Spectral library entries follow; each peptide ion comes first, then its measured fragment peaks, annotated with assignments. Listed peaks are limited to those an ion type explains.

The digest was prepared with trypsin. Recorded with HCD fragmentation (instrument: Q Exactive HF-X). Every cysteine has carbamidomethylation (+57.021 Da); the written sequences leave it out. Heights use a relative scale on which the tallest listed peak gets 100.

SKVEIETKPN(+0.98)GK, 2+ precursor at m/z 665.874
129.10, int 100 = y1-18
216.14, int 53 = b2
416.22, int 29 = y4
657.35, int 25 = precursor-17^2
1016.54, int 25 = y9
204.14, int 24 = y2
444.25, int 22 = b4
315.21, int 19 = b3
887.50, int 19 = y8
1115.61, int 18 = y10
297.20, int 18 = b3-18
557.34, int 16 = b5
774.41, int 15 = y7
147.12, int 12 = y1
385.21, int 12 = b7-18^2
198.13, int 11 = b2-18
Assignment confidence: 0.90